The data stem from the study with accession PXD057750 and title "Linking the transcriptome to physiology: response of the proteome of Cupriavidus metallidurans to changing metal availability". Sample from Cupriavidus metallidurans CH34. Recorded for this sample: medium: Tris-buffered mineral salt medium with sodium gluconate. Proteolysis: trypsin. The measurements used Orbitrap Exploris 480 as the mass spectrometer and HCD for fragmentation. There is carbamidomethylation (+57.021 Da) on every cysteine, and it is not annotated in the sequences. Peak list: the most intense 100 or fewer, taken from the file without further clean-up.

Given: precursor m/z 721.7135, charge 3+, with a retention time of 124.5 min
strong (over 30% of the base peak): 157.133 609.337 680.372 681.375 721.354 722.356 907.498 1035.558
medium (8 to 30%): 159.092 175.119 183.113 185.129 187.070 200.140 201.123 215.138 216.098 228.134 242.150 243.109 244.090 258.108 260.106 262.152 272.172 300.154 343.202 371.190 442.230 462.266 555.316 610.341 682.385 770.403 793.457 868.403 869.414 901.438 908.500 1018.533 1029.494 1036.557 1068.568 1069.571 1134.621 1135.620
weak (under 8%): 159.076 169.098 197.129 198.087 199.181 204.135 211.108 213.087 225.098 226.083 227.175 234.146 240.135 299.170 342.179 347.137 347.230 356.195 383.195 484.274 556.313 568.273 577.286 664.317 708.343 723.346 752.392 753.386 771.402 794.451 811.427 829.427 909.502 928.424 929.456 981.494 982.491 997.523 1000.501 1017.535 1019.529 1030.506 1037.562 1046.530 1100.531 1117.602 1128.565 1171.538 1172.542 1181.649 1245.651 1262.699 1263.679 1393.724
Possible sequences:
1) LAGELASQMQVQNIAFSLSR (99%)
Elemental formula: C93H155N27O30S; Monoisotopic mass: 2162.1154 Da; Error: +1.5 ppm; Share of listed intensity explained: 67%; Bond coverage: 16 of 19; From protein: Periplasmic or secreted protein (Rmet_2793, Q1LJL0); Position in protein: 122-141; Precursor neutral mass: 2162.119 Da
Peak identities:
a2: 157.133
int. AS: 159.076
y1: 175.119
int. SL-H2O: 183.113
b2: 185.129
int. GE: 187.070
int. SQ-H2O: 198.087
int. QV-CO: 200.140
int. SL: 201.123
int. SQ: 216.098
int. QV: 228.134
b3: 242.150
int. QN: 243.109
int. AGE: 258.108
int. QM: 260.106
y2: 262.152
int. NIA: 299.170
int. GEL: 300.154
int. VQN: 342.179
int. SQM: 347.137
int. QVQ: 356.195
b4: 371.190
y4: 462.266
b5: 484.274
b6: 555.316
y5: 609.337
y5 M+1: 610.341
y6: 680.372
y6 M+1: 681.375
b8-H2O: 752.392
b8-NH3: 753.386
b8: 770.403
b8 M+1: 771.402
y7: 793.457
b9: 901.438
y8: 907.498
y8 M+1: 908.500
y8 M+2: 909.502
y18-NH3 2+: 981.494
y9-H2O: 1017.535
y9-NH3: 1018.533
y9-NH3 M+1: 1019.529
b10: 1029.494
b10 M+1: 1030.506
y9: 1035.558
y9 M+1: 1036.557
y9 M+2: 1037.562
y10-NH3: 1117.602
b11: 1128.565
y10: 1134.621
y10 M+1: 1135.620
y11-NH3: 1245.651
y11: 1262.699
y12: 1393.724